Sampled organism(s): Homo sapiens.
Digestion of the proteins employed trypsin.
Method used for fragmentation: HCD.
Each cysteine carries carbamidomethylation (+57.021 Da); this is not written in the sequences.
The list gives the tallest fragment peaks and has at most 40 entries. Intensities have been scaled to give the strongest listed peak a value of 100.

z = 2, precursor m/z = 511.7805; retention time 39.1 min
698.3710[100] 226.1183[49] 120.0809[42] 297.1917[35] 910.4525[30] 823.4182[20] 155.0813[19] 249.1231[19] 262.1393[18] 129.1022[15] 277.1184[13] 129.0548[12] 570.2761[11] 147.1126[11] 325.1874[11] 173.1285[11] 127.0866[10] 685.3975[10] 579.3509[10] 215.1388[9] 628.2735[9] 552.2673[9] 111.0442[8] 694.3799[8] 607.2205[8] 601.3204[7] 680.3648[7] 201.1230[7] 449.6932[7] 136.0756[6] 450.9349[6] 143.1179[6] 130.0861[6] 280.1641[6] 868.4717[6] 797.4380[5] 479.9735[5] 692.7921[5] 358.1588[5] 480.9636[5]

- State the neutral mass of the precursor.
  From (m/z − 1.00728) × 2 we get 1021.546 Da.

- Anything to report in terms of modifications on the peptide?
  None to report.

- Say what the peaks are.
  127.0866 a2 | 129.1022 y1-H2O | 130.0861 y1-NH3 | 147.1126 y1 | 155.0813 b2 | 226.1183 b3 | 262.1393 y2 | 297.1917 a4 | 325.1874 b4 | 358.1588 internal-ELD | 552.2673 internal-PPELD | 601.3204 y5 | 680.3648 y6-H2O | 698.3710 y6 | 797.4380 y7 | 868.4717 y8

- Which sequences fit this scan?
  GPAVPPELDK
Assignment confidence: almost certain

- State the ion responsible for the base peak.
  That's y6 at m/z 698.3710, in other words the last 6 residues (PPELDK), charge 1+.

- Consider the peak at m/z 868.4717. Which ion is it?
  The ion y8 gives the peak at m/z 868.4717; it corresponds to the last 8 residues (AVPPELDK), charge 1+.

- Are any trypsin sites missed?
  There are none.

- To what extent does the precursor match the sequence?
  By calculation the m/z is 511.7795, which means an error of +2.0 ppm.